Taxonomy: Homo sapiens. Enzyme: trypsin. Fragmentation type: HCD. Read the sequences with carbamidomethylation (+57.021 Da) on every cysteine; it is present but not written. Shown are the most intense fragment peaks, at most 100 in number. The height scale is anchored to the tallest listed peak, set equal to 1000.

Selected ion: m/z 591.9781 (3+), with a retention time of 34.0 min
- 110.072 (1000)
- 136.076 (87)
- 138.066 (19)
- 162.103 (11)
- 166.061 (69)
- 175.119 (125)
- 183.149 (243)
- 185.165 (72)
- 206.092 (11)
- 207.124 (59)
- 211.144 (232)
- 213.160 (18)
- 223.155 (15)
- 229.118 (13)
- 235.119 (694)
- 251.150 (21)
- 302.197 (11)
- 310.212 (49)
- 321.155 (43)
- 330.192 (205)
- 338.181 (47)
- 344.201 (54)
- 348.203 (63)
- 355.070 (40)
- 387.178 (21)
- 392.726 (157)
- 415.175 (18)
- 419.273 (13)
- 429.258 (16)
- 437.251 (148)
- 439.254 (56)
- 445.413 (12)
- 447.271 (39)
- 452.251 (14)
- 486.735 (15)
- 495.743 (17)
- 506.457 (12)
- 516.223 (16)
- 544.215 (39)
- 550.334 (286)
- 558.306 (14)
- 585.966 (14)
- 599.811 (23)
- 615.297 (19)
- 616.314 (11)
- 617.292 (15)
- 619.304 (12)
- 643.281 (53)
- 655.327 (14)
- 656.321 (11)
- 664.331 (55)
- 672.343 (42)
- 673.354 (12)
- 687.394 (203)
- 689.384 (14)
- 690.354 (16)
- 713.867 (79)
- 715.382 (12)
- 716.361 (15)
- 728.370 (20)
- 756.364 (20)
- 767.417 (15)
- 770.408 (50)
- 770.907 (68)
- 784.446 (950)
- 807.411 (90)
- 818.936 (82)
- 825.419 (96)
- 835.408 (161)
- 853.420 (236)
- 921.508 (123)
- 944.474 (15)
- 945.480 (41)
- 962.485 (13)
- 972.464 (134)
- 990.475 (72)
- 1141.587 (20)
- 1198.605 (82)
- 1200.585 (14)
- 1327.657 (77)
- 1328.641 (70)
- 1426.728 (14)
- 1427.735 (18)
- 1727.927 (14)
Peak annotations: 175.119: y1 +R, 338.181: y2 +Y, 437.251: y3 +V, 550.334: y4 +I, 687.394: y5 +H, 344.201: y5(2+), 784.446: y6 +P, 392.726: y6(2+), 921.508: y7 +H, 1141.587: y9 +GY, 1198.605: y10 +G, 599.811: y10(2+), 1327.657: y11 +E, 664.331: y11(2+), 1426.728: y12 +V, 713.867: y12(2+), 770.408: y13(2+) +L, 818.936: y14(2+) +P, 235.119: b2 +HP, 348.203: b3 +L, 447.271: b4 +V, 690.354: b7 +EGG, 853.420: b8 +Y, 990.475: b9 +H, 495.743: b9(2+), 321.155: y2-NH3, 767.417: y6-NH3, 655.327: y11-H2O(2+), 330.192: b3-H2O, 429.258: b4-H2O, 558.306: b5-H2O, 672.343: b7-H2O, 835.408: b8-H2O, 972.464: b9-H2O, 486.735: b9-H2O(2+), 207.124: a2, 419.273: a4, 962.485: a9, 585.966: prec-H2O(3+), 183.149: internal PL-CO, 185.165: internal LV-CO, 211.144: internal PL, 213.160: internal LV, 223.155: internal HI-CO, 229.118: internal VE, 251.150: internal HI, 310.212: internal PLV, 415.175: internal GGYH, 439.254: internal PLVE, 110.072: immonium H, 136.076: immonium Y, 770.907: y13(2+) 13C, 1427.735: y12 13C
Shortlist:
1. HPLVEGGYHPHIVYR - confident, 99%
Precursor mass error: +0.8 ppm
Intensity explained: 88%
Bonds covered: 14 of 14
Source protein: A disintegrin and metalloproteinase with thrombospondin motifs 12 (ADAMTS12, P58397)
Position in protein: 182-196